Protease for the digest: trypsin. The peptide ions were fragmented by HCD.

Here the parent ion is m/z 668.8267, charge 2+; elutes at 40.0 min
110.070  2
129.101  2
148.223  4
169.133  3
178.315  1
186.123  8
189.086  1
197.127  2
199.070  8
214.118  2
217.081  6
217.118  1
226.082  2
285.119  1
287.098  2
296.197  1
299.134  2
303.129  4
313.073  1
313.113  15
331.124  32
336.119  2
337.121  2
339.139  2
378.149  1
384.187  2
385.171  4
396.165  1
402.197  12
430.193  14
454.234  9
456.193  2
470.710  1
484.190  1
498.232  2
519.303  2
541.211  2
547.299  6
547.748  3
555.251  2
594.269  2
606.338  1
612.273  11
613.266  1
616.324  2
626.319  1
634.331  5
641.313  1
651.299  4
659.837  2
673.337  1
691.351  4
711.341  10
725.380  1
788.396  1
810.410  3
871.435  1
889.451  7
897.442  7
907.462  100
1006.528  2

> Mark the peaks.
217.118 is y2; 498.232 is y5; 555.251 is y6; 612.273 is y7; 711.341 is y8; 810.410 is y9; 907.462 is y10; 454.234 is y10++; 1006.528 is y11; 217.081 is b2; 331.124 is b3; 430.193 is b4; 626.319 is b6; 725.380 is b7; 889.451 is y10-H2O; 199.070 is b2-H2O; 313.113 is b3-H2O; 189.086 is a2; 303.129 is a3; 402.197 is a4; 169.133 is int VP-CO; 186.123 is int NV-CO; 197.127 is int VP; 214.118 is int NV; 296.197 is int VPV; 339.139 is int GGHS; 547.299 is int PVVGGH; 110.070 is immonium H

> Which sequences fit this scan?
DTNVPVVGGHSGPT
Confidence in the match: confident

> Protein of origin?
malate dehydrogenase (FGENESH: predicted gene_15.109, A0A0K3CQJ5, Rhodotorula toruloides), residues 2276 to 2289; number of other genes with the same peptide: 2.